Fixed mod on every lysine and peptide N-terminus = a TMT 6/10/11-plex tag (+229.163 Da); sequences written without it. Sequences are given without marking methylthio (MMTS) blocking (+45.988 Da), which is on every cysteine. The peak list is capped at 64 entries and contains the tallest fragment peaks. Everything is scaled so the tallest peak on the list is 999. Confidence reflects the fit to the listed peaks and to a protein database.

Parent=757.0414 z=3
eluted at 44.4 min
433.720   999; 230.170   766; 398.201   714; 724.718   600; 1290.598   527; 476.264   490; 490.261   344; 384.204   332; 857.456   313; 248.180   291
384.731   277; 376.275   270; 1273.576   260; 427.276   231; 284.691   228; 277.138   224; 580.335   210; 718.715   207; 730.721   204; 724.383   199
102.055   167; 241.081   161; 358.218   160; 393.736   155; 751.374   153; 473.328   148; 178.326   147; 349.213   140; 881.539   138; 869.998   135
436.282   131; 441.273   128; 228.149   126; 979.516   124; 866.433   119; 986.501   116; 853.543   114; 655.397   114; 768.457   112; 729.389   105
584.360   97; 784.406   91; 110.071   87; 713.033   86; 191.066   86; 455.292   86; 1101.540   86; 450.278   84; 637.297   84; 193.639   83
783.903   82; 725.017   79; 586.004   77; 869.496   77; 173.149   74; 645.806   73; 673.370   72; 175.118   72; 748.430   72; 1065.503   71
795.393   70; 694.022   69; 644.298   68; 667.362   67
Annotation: 191.066 -> y2 | 1290.598 -> y10 | 645.806 -> y10 2+ | 193.639 -> b1 2+ | 277.138 -> b2 2+ | 795.393 -> b4 | 398.201 -> b4 2+ | 866.433 -> b5 | 433.720 -> b5 2+ | 979.516 -> b6 | 490.261 -> b6 2+ | 1273.576 -> y10-NH3 | 455.292 -> b2-H3PO4 | 228.149 -> b2-H3PO4 2+ | 284.691 -> b3-H3PO4 2+ | 349.213 -> b4-H3PO4 2+ | 768.457 -> b5-H3PO4 | 384.731 -> b5-H3PO4 2+ | 881.539 -> b6-H3PO4 | 441.273 -> b6-H3PO4 2+ | 869.496 -> b12-H3PO4 2+ | 724.383 -> parent-H3PO4 3+ | 584.360 -> PEK internal | 655.397 -> PEKA internal | 857.456 -> PEKASD internal | 102.055 -> Imm-E | 230.170 -> whole tag | 869.998 -> b12-H3PO4 2+ iso1
Candidate: RS[Phospho]LEAIPEKASDENGD, very strong, 99%
Modifications: phosphorylation on S2; Chemical formula: C86[13C]8H156N23[15N]2O37P; Precursor error: -0.7 ppm; Intensity explained: 55%; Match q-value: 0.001; Protein: Inactive phospholipase C-like protein 2 (Plcl2, Q8K394); Taxon: Mus musculus; Precursor neutral mass: 2268.102 Da

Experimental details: The sample comes from Mus musculus. Conditions of this sample: strain: C57BL/6J; material: quadriceps muscle; extract: TiO2 phosphopeptide enrichment (acetyl-lysine flow-through); sex: female; mixed groups: young, aged, aged + Corylin, pooled reference. Enzyme: trypsin. Instrument: Orbitrap Fusion Lumos.